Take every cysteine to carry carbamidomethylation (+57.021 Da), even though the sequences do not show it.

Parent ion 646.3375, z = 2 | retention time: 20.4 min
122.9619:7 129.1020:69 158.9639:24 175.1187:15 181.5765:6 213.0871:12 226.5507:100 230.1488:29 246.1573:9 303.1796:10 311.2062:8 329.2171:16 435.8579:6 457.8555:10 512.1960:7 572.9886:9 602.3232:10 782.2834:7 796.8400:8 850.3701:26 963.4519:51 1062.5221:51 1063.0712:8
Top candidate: TKVLTDQMEAR (99%)
Error: +0.2 ppm | Intensity explained: 41% | Bonds covered: 5 of 10 | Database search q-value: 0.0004 | Residues whose order the peaks leave open: T1-K2, T5-E9
Peaks accounted for: y1 175.1187, y2 246.1573, y7 850.3701, y8 963.4519, y9 1062.5221, b2 230.1488, b3 329.2171, b3-H2O 311.2062

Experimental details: Derived from Fomitopsis pinicola. Shotgun proteomics compared the brown-rot fungus Fomitopsis pinicola grown in solid-state culture on pine wood under normoxia (air) and anoxia (nitrogen). The aim was to characterise the molecular changes, including wood-degrading enzymes, induced by each atmosphere. Enzyme: trypsin. For these measurements the instrument was Orbitrap Exploris 480.